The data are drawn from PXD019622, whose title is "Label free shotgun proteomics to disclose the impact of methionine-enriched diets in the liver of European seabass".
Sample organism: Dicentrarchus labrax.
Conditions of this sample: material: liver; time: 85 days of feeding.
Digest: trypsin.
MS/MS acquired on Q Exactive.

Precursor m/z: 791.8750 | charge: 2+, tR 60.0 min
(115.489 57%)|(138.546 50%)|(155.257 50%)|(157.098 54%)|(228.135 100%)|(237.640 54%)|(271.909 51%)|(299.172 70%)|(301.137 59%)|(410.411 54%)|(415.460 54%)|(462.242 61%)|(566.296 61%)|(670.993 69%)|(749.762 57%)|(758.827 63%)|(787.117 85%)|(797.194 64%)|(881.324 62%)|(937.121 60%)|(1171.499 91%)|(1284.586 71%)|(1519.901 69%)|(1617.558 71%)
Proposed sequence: GVAAITMDEEYQQK
Confidence: high
Mods: none
Formula: C67H107N17O25S
Precursor error: +0.6 ppm
Share of listed intensity explained: 29%
Protein match: Vacuolar protein sorting 13 homolog A (vps13a, A0A8P4KI59)
Position in protein: 3030-3043
Precursor neutral mass: 1581.735 Da
Order not shown by the fragments: G1-V2, T6-E10, Y11-K14
Identified fragments: y4 at 566.296; y9 at 1171.499; y10 at 1284.586; b2 at 157.098; b3 at 228.135; b4 at 299.172